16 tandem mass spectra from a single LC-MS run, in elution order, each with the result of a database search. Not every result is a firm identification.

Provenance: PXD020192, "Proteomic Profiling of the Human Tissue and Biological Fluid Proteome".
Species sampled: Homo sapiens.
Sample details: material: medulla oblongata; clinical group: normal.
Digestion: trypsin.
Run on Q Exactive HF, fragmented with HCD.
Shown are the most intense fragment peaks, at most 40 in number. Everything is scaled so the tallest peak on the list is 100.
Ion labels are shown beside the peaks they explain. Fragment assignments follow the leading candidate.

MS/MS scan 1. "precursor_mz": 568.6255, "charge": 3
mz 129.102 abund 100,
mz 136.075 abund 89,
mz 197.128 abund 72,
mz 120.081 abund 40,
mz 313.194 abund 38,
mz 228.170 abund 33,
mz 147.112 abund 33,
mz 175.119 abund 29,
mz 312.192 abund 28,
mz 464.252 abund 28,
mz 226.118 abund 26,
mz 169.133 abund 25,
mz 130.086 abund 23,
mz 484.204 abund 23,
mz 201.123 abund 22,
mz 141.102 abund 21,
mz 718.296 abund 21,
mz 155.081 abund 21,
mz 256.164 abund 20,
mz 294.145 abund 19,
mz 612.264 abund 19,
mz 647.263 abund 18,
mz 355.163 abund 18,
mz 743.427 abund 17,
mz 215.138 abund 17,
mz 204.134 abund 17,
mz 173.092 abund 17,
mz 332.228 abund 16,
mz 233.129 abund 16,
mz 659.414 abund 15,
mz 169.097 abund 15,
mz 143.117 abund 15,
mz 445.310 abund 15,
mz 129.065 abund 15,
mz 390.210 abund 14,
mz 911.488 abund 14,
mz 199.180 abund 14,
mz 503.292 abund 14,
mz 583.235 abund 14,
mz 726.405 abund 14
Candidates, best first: unknown

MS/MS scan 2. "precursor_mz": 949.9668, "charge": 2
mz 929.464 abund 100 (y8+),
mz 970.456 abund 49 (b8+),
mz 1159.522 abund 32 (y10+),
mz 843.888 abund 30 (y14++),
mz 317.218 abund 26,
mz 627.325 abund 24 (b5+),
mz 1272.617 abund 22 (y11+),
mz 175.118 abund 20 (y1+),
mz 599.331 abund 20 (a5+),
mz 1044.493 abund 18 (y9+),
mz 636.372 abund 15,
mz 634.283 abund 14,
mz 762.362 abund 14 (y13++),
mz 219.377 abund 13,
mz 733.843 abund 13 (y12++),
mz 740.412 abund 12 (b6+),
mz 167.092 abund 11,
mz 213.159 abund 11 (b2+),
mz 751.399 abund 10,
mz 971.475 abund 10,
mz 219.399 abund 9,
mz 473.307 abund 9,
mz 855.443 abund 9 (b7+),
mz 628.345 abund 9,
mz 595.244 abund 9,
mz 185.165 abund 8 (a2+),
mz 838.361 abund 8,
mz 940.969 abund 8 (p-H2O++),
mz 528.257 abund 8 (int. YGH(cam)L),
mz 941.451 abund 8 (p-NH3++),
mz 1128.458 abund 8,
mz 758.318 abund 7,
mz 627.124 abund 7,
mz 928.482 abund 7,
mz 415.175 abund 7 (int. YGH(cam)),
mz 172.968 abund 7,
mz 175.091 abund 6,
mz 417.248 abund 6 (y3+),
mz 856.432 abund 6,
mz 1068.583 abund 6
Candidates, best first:
1) IVYGH(cam)LDDPASQEIER 90%
Chemical formula: C82H127N23O29
Mass error: +1.1 ppm
Species: Homo sapiens

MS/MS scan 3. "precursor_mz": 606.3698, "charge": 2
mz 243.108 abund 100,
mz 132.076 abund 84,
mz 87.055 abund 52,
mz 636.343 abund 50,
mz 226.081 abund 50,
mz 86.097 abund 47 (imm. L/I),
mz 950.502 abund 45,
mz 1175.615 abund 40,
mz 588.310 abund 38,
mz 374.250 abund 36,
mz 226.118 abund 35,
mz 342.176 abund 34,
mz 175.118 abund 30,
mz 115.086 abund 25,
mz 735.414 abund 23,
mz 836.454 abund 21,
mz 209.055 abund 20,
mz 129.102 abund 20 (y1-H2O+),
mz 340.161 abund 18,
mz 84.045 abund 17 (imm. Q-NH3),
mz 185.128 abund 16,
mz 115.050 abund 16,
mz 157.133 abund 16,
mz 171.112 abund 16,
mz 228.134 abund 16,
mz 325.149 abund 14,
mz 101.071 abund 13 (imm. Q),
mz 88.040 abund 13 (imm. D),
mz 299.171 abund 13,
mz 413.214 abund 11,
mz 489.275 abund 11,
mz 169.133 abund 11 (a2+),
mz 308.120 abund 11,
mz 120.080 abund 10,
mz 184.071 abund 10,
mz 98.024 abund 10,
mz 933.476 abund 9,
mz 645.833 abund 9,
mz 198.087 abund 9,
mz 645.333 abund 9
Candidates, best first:
1) PVDKLTIQGLK 60%

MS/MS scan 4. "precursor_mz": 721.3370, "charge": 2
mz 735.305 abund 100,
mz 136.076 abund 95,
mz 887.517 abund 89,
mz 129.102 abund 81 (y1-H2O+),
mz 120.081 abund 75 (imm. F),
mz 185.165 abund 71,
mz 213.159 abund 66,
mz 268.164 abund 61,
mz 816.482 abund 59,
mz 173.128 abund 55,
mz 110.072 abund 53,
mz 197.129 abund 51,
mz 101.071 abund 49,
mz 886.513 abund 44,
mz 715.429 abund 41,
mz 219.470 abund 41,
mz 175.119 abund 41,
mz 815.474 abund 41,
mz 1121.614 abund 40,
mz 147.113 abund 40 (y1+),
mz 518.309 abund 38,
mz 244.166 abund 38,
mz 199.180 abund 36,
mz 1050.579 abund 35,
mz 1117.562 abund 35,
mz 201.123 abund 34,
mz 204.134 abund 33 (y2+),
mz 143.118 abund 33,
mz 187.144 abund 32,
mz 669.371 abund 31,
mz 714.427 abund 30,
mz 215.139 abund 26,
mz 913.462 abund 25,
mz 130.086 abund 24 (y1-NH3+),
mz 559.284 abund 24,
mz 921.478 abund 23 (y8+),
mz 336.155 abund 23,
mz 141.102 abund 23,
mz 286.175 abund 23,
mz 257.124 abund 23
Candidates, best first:
1) (cam)-NDSFTTC(cam)IELGK 35%

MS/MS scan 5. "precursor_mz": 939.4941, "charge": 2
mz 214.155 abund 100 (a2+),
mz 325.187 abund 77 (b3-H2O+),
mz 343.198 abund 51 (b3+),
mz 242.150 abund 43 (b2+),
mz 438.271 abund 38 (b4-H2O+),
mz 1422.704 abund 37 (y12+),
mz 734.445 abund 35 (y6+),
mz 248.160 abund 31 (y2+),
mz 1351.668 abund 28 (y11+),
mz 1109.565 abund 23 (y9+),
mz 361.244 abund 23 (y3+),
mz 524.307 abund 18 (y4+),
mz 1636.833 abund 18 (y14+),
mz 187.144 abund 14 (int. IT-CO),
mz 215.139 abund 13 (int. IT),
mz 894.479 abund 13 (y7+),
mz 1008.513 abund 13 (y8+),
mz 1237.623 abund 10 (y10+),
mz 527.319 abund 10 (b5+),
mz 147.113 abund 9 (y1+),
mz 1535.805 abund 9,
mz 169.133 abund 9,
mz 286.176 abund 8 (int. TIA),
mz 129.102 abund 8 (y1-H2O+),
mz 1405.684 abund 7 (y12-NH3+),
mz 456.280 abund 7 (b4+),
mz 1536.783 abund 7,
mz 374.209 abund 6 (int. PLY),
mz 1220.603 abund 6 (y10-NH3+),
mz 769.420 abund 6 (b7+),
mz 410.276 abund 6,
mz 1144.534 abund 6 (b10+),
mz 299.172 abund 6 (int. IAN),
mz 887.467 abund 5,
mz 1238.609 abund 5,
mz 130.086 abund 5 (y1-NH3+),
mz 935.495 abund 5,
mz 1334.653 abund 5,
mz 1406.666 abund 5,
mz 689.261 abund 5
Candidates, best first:
1) (cam)-AITIANQTNC(cam)PLYITK 70%

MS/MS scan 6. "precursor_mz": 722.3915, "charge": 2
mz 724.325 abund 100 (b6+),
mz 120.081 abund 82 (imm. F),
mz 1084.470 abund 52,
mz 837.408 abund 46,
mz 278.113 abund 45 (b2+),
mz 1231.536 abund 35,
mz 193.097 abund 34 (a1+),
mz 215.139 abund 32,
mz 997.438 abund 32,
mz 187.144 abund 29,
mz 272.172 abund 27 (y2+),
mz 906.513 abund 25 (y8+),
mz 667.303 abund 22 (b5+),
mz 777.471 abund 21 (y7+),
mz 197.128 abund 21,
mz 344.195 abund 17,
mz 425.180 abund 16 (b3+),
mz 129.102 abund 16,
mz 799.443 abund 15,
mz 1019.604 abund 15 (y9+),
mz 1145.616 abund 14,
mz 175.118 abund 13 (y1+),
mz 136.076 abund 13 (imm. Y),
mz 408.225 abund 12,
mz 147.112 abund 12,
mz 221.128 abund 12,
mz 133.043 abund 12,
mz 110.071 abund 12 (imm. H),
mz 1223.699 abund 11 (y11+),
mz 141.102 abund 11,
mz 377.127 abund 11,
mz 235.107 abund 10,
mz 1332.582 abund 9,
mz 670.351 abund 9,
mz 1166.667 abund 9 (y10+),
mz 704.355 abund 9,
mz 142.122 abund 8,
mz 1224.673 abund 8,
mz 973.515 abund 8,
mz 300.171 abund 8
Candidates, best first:
1) (cam)-YGFIEGHVVIPR 85%
Chemical formula: C68H102N18O17
Mass error: +1.0 ppm
Species: Homo sapiens

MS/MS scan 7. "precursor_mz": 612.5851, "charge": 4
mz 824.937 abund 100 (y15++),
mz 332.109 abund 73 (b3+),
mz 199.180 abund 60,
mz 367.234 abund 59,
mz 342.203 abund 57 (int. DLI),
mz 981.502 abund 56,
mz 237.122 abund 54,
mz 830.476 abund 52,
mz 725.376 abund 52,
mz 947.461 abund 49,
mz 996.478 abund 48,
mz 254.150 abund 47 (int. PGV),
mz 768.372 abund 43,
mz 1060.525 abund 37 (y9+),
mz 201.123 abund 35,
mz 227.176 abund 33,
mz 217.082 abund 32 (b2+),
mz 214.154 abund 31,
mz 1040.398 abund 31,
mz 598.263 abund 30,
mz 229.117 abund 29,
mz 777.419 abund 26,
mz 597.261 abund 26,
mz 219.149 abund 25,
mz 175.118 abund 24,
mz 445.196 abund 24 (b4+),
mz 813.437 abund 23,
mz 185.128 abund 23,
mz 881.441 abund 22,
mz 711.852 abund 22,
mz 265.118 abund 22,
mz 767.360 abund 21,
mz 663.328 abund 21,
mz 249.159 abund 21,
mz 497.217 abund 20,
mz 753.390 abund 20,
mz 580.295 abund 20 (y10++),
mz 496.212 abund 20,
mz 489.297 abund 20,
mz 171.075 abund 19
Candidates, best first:
1) TDDLILKPGVVHVIDVDRGEEK 90%
Chemical formula: C107H179N29O36
Mass error: +1.9 ppm
Species: Homo sapiens

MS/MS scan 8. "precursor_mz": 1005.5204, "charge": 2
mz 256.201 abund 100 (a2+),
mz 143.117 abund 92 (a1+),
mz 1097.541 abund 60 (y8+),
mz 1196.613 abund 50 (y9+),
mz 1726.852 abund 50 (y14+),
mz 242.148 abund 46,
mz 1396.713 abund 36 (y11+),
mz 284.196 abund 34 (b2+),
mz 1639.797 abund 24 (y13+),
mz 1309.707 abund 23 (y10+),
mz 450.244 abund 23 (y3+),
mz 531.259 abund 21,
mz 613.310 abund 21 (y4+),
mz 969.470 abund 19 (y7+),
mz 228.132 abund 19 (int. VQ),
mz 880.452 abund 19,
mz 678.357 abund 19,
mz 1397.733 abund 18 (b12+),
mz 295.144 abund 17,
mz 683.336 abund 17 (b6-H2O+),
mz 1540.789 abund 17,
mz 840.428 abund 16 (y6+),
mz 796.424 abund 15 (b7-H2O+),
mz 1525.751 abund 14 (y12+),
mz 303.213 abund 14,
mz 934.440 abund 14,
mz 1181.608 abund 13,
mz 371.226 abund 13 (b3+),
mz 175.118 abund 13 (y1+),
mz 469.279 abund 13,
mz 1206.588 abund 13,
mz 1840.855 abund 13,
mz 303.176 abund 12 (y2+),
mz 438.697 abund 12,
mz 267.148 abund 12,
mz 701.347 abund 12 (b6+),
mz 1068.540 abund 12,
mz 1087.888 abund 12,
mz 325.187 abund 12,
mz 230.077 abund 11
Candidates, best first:
1) (cam)-ILSNESLVQENLYFQR 65%

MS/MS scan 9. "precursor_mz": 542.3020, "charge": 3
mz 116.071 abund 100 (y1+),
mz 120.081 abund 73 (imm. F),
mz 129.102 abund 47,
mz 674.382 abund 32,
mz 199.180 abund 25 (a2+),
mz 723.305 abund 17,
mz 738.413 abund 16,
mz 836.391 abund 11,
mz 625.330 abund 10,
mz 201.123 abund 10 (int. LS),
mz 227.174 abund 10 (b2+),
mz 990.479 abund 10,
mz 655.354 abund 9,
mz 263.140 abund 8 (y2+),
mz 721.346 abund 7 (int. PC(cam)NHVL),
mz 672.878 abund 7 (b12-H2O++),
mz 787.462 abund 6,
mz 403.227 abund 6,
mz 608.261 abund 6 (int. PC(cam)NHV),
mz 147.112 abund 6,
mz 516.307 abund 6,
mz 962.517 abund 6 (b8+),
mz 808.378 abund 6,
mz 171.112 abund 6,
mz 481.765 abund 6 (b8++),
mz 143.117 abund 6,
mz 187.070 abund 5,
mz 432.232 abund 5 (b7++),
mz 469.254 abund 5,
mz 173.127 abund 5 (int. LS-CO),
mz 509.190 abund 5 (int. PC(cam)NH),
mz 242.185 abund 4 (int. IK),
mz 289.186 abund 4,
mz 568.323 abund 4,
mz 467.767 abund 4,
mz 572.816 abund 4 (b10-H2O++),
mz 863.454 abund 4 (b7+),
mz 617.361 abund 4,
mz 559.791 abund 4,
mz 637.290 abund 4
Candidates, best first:
1) IIKPC(cam)NHVLSLSFP 75%

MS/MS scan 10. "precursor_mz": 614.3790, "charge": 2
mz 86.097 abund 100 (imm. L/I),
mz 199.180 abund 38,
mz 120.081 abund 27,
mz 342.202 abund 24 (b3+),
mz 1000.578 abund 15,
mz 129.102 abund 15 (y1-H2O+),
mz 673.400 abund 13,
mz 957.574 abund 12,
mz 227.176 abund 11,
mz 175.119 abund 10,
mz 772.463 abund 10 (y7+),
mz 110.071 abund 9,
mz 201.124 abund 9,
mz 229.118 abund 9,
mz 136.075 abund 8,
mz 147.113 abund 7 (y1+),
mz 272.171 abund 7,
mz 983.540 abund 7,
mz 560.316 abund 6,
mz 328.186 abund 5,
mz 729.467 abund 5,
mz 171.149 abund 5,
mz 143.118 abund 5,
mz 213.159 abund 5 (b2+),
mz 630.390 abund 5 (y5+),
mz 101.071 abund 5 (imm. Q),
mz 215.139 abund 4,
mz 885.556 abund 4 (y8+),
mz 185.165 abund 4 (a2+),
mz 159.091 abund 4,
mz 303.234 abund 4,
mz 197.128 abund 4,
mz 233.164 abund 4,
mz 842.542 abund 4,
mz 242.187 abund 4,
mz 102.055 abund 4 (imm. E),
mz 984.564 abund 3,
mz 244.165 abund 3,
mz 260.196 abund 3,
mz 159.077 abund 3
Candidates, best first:
1) LVEIAAKNLQK via the M+1 peak 95%
Chemical formula: C55H99N15O16
Species: Homo sapiens

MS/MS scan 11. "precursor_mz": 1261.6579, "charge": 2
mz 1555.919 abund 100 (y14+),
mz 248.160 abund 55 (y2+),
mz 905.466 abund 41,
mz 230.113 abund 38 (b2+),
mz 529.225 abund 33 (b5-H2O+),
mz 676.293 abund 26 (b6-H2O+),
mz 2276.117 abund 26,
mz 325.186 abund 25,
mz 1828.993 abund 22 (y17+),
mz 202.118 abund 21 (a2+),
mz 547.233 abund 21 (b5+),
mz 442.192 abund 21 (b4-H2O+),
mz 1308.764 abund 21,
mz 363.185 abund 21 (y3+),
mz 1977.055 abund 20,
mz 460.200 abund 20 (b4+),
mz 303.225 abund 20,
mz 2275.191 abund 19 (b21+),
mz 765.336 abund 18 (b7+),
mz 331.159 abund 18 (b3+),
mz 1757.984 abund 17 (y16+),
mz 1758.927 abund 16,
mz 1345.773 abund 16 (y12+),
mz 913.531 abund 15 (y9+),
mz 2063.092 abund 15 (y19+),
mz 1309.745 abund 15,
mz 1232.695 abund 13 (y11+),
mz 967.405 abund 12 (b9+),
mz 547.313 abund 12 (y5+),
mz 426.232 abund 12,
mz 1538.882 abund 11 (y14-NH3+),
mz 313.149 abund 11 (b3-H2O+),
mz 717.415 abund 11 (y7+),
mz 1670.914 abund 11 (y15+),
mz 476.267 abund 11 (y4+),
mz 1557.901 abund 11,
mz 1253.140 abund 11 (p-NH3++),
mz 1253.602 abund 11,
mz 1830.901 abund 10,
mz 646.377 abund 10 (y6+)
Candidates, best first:
1) (cam)-TATESFASDPILYRPVAVALDTK 75%

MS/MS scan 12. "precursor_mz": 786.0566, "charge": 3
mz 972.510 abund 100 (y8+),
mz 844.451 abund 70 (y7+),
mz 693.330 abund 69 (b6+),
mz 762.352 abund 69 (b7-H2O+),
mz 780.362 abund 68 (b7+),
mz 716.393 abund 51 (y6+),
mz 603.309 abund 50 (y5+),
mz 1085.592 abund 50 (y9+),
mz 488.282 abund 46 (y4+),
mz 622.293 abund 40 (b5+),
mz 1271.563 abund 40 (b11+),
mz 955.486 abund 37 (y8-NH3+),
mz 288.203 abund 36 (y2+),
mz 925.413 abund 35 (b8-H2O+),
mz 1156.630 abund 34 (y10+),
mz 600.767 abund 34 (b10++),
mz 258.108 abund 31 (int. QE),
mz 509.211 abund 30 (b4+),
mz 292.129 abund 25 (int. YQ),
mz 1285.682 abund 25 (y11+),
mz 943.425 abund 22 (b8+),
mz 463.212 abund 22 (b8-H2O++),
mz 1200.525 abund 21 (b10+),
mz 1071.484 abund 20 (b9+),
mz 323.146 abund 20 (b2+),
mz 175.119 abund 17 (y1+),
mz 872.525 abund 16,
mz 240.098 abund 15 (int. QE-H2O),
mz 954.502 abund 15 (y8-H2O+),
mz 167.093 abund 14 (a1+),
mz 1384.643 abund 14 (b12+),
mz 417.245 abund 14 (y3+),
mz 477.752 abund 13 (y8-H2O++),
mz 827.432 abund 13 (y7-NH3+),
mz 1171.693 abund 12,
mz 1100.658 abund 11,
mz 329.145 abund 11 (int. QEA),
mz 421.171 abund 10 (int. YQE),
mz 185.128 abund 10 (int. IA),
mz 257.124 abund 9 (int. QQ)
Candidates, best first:
1) H(cam)QADIASYQEAIQQLDAELR 50%
2) (cam)-HQADIASYQEAIQQLDAELR 20%

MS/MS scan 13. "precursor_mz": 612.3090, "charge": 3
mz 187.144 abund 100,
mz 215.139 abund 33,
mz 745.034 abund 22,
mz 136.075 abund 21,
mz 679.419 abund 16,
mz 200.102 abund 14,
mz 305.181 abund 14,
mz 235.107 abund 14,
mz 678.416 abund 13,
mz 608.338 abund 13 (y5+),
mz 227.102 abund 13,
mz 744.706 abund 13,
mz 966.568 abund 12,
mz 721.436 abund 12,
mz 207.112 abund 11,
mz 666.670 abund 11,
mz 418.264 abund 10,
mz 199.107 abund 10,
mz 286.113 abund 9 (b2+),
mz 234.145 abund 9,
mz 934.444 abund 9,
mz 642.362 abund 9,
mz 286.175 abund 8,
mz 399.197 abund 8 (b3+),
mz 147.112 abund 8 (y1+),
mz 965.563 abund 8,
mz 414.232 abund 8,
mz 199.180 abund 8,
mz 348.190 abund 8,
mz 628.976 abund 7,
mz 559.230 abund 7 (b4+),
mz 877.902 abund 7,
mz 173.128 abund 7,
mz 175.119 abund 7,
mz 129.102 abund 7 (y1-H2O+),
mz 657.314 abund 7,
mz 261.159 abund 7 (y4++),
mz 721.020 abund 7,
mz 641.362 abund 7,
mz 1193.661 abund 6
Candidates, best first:
1) (cam)-NNLC(cam)PSGSNIISNLFK 40%

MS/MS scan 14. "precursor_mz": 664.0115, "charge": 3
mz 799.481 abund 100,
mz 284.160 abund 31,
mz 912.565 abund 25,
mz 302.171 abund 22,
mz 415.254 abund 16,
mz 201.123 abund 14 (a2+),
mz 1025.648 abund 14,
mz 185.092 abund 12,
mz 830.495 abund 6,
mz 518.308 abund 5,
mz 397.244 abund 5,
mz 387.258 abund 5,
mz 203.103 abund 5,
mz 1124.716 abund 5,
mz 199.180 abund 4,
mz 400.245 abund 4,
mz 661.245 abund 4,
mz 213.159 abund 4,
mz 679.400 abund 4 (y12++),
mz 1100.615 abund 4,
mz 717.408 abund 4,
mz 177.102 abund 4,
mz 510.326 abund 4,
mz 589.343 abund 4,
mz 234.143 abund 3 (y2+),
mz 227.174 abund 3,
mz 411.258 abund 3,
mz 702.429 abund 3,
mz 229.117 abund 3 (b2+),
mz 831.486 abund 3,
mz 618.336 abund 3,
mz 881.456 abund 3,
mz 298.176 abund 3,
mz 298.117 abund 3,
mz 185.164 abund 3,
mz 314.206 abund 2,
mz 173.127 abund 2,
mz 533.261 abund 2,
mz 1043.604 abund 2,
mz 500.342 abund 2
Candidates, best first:
1) DLC(cam)QDPTIKELESIISK via the M+1 peak 40%

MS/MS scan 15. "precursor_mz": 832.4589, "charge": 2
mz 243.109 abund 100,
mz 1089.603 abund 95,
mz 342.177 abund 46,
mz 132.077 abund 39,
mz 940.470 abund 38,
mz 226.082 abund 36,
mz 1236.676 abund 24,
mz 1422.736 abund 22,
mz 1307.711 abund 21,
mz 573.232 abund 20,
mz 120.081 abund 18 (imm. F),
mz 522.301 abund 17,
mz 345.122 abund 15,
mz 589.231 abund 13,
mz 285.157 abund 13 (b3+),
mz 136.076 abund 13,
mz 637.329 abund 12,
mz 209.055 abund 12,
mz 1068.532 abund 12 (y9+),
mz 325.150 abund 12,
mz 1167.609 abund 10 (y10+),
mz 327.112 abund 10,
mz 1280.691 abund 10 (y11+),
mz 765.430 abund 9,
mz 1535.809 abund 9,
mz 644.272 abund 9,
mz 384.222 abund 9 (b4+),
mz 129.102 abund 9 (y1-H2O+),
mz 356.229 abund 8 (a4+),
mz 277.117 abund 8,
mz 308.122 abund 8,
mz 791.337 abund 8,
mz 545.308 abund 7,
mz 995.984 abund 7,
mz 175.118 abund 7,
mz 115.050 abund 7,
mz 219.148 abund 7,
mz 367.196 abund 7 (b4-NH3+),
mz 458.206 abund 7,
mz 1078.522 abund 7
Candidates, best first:
1) LGNVLVC(cam)VLAHHFGK 75%

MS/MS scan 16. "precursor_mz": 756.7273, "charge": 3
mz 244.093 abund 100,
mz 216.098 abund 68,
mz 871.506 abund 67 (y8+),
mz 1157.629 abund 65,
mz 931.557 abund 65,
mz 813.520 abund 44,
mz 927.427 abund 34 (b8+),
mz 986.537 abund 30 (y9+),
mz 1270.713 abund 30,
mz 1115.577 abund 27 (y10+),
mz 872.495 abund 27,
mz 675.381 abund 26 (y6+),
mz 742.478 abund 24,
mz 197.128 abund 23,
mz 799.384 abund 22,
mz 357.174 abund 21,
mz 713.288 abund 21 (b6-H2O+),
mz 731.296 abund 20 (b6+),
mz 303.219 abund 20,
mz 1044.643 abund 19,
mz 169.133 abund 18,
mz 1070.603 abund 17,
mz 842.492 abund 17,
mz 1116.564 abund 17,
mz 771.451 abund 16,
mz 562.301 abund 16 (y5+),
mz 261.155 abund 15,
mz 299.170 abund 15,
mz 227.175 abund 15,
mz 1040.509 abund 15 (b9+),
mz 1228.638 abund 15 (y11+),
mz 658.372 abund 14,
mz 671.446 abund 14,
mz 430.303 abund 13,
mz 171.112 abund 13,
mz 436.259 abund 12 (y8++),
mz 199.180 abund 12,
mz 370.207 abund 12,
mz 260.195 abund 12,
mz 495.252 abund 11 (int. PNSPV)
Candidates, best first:
1) W(diox)VDPNSPVLLEDPVLC(cam)ALAK 35%